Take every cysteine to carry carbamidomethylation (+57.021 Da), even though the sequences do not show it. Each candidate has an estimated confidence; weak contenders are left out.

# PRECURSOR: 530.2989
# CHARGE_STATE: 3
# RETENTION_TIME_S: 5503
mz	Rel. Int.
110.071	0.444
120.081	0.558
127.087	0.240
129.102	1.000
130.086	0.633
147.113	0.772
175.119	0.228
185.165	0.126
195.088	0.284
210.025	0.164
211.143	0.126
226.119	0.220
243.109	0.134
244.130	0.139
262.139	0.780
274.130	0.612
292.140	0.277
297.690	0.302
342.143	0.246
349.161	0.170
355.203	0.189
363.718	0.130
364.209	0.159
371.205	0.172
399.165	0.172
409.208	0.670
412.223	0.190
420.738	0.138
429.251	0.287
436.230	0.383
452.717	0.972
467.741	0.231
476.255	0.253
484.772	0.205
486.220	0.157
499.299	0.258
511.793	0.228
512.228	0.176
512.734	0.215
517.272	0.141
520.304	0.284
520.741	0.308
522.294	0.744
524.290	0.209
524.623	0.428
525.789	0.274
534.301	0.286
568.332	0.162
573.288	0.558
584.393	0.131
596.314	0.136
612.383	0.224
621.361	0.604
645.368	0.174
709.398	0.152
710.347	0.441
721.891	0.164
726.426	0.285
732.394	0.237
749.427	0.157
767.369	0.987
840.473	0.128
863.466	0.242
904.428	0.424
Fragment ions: y1 +K at 147.113, y2 +D at 262.139, y3 +F at 409.208, y4 +L at 522.294, y5 +V at 621.361, y6 +Q at 749.427, y7 +N at 863.466, b3 +VRD at 371.205, b4 +K at 499.299, b5 +L at 612.383, b6 +N at 726.426, b6^2+ at 363.718, b7 +N at 840.473, b7^2+ at 420.738, b8^2+ +Q at 484.772, b9^2+ +V at 534.301, b12^2+ +LFD at 721.891, y1-H2O at 129.102, y1-NH3 at 130.086, y2-H2O at 244.130, y6-NH3 at 732.394, b2-NH3^2+ at 120.081, b5-H2O^2+ at 297.690, b6-NH3 at 709.398, b6-NH3^2+ at 355.203, b7-NH3^2+ at 412.223, b8-NH3^2+ at 476.255, b9-NH3^2+ at 525.789, parent-H2O^3+ at 524.290, parent-NH3^3+ at 524.623, int(NQ) at 243.109
Match: VRDKLNNQVLFDK - 99%
Mods: none
Chemical formula: C70H117N21O21
Monoisotopic mass: 1587.8733 Da
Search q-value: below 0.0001
From protein: Small ribosomal subunit protein eS25 (RpS25, P48588)
Position in protein: 39-51
Taxon: Drosophila melanogaster
Order not shown by the fragments: V1-D3

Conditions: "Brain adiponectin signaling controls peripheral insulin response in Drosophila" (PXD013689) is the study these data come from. Sample: Drosophila melanogaster. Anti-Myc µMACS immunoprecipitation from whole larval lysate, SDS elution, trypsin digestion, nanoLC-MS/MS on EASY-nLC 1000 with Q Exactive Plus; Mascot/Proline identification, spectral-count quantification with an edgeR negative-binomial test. Sample details: material: whole larvae lysate; extract: anti-Myc immunoprecipitation. The peptides come from proteins digested with trypsin.